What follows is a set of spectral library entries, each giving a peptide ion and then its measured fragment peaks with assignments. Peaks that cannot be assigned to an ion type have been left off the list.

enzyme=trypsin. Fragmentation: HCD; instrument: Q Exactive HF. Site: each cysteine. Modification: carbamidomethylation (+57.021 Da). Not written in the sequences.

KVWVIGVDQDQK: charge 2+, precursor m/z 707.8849
1. 129.102 , 100 "y1-H2O"
2. 147.112 , 6 "y1"
3. 159.092 , 46 "imm W"
4. 228.170 , 7 "b2"
5. 257.158 , 6 "y2-H2O"
6. 258.143 , 7 "y2-NH3"
7. 275.171 , 23 "y2"
8. 390.201 , 5 "y3"
9. 399.236 , 6 "int. WVI"
10. 414.248 , 8 "b3"
11. 485.325 , 6 "a4"
12. 513.317 , 17 "b4"
13. 518.256 , 17 "y4"
14. 598.403 , 9 "a5"
15. 626.399 , 16 "b5"
16. 633.280 , 8 "y5"
17. 732.350 , 8 "y6"
18. 782.487 , 7 "b7"
19. 789.377 , 72 "y7"
20. 902.460 , 46 "y8"
21. 1001.522 , 20 "y9"
22. 1140.591 , 6 "b10"
23. 1187.606 , 55 "y10"
24. 1286.672 , 8 "y11"
Conf.: near certain